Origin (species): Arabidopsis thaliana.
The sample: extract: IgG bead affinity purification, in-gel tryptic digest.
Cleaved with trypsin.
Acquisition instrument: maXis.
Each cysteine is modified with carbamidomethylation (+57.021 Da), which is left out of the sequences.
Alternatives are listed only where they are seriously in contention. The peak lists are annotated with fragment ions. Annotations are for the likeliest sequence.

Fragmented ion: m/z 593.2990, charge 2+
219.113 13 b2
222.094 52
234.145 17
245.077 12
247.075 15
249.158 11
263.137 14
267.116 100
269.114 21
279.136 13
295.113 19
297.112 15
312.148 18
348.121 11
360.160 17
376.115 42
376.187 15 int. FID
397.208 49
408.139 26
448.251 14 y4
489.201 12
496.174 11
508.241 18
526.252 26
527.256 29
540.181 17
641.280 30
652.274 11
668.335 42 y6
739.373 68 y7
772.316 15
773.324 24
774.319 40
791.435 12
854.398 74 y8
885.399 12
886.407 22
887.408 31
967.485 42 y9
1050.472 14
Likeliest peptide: AFIDAGYVSSR (0.99)
Mods: none | Molecular formula: C53H80N14O17 | Calculated monoisotopic mass: 1184.5826 Da | Mass error: +0.7 ppm | Cleavages seen: 5 of 10 | Observed mass: 1184.583 Da | Order taken from the database: A1-F2, G6-Y7, V8-R11